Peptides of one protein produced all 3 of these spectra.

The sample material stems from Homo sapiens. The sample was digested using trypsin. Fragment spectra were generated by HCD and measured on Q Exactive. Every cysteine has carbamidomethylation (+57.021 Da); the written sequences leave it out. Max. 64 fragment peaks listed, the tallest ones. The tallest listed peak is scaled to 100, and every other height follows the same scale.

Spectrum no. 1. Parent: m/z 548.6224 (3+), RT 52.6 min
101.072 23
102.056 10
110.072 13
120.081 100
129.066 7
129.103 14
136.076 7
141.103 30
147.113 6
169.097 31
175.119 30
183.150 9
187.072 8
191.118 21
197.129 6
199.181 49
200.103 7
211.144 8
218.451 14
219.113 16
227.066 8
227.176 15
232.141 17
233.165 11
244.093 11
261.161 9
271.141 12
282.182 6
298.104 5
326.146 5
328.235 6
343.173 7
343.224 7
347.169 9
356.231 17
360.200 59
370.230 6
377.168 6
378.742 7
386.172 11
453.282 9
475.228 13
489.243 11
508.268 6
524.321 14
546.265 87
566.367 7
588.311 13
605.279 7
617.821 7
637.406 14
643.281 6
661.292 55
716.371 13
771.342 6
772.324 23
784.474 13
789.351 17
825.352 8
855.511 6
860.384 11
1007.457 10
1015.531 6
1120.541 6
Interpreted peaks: 101.072 = imm(Q), 102.056 = imm(E), 120.081 = imm(F), 141.103 = a(2), 169.097 = b(2), 175.119 = y(1), 183.150 = int(PL-CO), 187.072 = int(GE), 191.118 = int(FA-CO), 200.103 = int(AQ), 211.144 = int(PL), 219.113 = int(FA), 233.165 = int(IF-CO), 244.093 = int(QD), 261.161 = int(IF), 282.182 = b(3), 328.235 = int(LK[GG]-CO), 343.173 = y(3)-NH3, 356.231 = int(LK[GG]), 360.200 = y(3), 386.172 = y(7)-H2O(2+), 453.282 = int(PLK[GG]), 489.243 = y(4), 524.321 = b(4), 546.265 = y(5), 566.367 = int(PLK[GG]I), 637.406 = b(5), 643.281 = y(6)-H2O, 661.292 = y(6), 771.342 = y(7)-H2O, 772.324 = y(7)-NH3, 784.474 = b(6), 789.351 = y(7), 855.511 = b(7), 860.384 = y(8), 1007.457 = y(9), 1120.541 = y(10)
Candidate: APLK[GG]IFAQDGEGQR
How sure: almost certain

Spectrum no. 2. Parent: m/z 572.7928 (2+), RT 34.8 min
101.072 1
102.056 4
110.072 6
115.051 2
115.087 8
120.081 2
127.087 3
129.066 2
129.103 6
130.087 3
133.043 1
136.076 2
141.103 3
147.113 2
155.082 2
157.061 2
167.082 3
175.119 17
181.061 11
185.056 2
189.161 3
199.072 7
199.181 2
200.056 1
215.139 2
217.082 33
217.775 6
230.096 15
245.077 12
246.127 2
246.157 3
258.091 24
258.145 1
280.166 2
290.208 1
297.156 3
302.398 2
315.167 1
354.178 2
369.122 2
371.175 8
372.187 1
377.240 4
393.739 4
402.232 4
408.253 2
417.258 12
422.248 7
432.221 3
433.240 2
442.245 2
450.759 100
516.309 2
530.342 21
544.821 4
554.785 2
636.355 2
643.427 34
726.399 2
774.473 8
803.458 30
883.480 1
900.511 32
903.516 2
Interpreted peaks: 102.056 = imm(E), 133.043 = imm(C(cam)), 175.119 = y(1), 217.082 = a(2), 230.096 = int(PC-CO), 245.077 = b(2), 258.091 = int(PC), 371.175 = int(PCL), 402.232 = y(5)(2+), 417.258 = y(2), 442.245 = y(6)-NH3(2+), 450.759 = y(6)(2+), 530.342 = y(3), 643.427 = y(4), 726.399 = int(PCLLK[GG]), 803.458 = y(5), 883.480 = y(6)-NH3, 900.511 = y(6)
Candidate: DEPCLLK[GG]R
How sure: almost certain

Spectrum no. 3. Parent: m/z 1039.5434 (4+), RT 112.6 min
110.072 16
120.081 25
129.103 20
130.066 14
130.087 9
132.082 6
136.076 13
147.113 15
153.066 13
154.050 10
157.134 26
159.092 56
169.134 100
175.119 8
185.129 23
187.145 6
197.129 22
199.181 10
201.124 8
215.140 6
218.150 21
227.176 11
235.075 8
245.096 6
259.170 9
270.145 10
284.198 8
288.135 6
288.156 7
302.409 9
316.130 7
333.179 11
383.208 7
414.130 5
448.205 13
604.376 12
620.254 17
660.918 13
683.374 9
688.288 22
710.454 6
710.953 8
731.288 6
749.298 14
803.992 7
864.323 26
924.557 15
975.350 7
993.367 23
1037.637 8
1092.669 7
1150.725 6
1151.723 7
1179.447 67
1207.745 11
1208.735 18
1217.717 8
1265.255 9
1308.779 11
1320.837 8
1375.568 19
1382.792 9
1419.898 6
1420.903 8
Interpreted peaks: 110.072 = imm(H), 129.103 = y(1)-H2O, 130.087 = y(1)-NH3, 136.076 = imm(Y), 147.113 = y(1), 157.134 = a(2), 159.092 = imm(W), 169.134 = int(PV-CO), 185.129 = b(2), 187.145 = int(TL-CO), 197.129 = int(PV), 199.181 = int(LI-CO), 201.124 = y(2)-NH3, 215.140 = int(TL), 218.150 = y(2), 227.176 = int(LI), 235.075 = int(SM[Oxidation]), 245.096 = int(M[Oxidation]P), 270.145 = int(SIS-H2O), 284.198 = b(3), 288.135 = int(WT), 288.156 = int(SIS), 316.130 = int(WE), 333.179 = y(3), 383.208 = int(PVW), 448.205 = y(4), 604.376 = b(12)(2+), 620.254 = y(6), 660.918 = b(13)(2+), 683.374 = b(7), 688.288 = y(12)(2+), 710.454 = b(14)(2+), 710.953 = b(14)(2+) 13C, 731.288 = y(7)-H2O, 749.298 = y(7), 864.323 = y(8), 924.557 = b(9), 975.350 = y(9)-H2O, 993.367 = y(9), 1037.637 = b(10), 1150.725 = b(11), 1151.723 = b(11) 13C, 1179.447 = y(10), 1207.745 = b(12), 1265.255 = b(23)-NH3(2+), 1320.837 = b(13), 1375.568 = y(12), 1419.898 = b(14), 1420.903 = b(14) 13C
Candidate: AIVDGNLKLILGLVWTLILHYSISM[Oxidation]PVWEDEGDDDAK
How sure: almost certain

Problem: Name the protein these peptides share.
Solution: Filamin-B (FLNB, O75369).